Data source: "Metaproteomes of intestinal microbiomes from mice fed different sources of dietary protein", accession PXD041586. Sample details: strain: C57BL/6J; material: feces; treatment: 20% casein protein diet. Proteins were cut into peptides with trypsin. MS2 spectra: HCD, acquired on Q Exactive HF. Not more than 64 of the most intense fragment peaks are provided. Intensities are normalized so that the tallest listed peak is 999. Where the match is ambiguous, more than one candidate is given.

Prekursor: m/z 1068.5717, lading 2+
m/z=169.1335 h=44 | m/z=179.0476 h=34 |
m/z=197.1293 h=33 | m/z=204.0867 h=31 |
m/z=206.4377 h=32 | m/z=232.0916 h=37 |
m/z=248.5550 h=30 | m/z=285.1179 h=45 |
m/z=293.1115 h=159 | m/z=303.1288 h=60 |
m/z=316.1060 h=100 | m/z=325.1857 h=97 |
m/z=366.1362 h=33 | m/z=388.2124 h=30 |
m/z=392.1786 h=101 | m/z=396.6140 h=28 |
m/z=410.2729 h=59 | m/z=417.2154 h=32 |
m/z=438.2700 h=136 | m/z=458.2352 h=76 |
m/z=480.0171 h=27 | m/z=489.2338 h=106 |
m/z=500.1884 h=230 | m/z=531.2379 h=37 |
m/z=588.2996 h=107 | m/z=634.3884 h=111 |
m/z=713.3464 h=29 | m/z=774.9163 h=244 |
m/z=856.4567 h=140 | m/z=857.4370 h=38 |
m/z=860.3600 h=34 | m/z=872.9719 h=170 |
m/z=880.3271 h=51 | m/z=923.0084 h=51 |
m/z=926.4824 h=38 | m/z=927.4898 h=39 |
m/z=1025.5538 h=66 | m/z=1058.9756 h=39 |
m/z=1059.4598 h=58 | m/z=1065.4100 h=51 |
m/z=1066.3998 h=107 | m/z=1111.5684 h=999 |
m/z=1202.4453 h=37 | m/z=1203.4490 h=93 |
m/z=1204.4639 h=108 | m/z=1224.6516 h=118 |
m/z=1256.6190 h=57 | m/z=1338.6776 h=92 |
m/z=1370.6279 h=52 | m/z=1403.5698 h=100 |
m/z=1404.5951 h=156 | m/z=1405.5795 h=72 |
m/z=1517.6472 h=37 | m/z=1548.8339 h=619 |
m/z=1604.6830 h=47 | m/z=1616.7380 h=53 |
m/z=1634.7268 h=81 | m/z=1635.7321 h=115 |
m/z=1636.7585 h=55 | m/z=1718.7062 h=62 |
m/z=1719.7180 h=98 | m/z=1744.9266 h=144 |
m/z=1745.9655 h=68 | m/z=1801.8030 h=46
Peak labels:
ion	m/z
y4+	458.2352
y8+	856.4567
y9+	927.4898
y11+	1111.5684
y12+	1224.6516
y13+	1338.6776
y15+	1548.8339
y15++	774.9163
y17+	1744.9266
y17++	872.9719
b2+	293.1115
b3+	392.1786
b4+	489.2338
b5+	588.2996
b9+	1025.5538
VP-CO internal	169.1335
VP internal	197.1293
PLN internal	325.1857
PLNI internal	438.2700
PVPLNI internal	634.3884
First choice: YEVPVPLNIPSAPLSTPEGR [almost certain, 99%]
Elemental formula: C97H154N24O30
Explained intensity: 57%
From protein: Sucrase-isomaltase, intestinal (Mgam, A0A571BF69)
Location: 1036-1055
Measured neutral mass: 2135.129 Da
Stretches of unproven order: Y1-E2, P6-L7, P10-S11, P13-T16, P17-R20